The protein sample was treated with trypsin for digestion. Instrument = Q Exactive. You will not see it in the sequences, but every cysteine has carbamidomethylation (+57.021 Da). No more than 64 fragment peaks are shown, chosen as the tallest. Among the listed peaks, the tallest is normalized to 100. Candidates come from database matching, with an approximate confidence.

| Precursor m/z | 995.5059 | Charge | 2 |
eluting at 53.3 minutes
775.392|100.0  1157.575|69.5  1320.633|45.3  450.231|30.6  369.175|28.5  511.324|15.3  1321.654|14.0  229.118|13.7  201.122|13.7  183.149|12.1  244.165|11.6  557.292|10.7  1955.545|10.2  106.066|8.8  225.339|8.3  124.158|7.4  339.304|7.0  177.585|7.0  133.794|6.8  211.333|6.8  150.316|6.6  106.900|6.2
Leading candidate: DIASLGIYPAVDPLDSTSR
Probability correct: 0.90
Monoisotopic mass: 1989.0055 Da
Precursor error: -4.1 ppm
Explained intensity: 71%
Backbone bonds with an ion: 6 of 18
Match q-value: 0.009
Stretches of unproven order: D1-I2, A3-G6, P9-D12, P13-D15, S16-R19
What each peak is:
775.392|100.0(y7+)  1157.575|69.5(y11+)  1320.633|45.3(y12+)  450.231|30.6(y4+)  369.175|28.5(b4-H2O+)  511.324|15.3(none)  1321.654|14.0(none)  229.118|13.7(b2+)  201.122|13.7(a2+)  183.149|12.1(none)  244.165|11.6(none)  557.292|10.7(b6+)  1955.545|10.2(none)  106.066|8.8(none)  225.339|8.3(none)  124.158|7.4(none)  339.304|7.0(none)  177.585|7.0(none)  133.794|6.8(none)  211.333|6.8(none)  150.316|6.6(none)  106.900|6.2(none)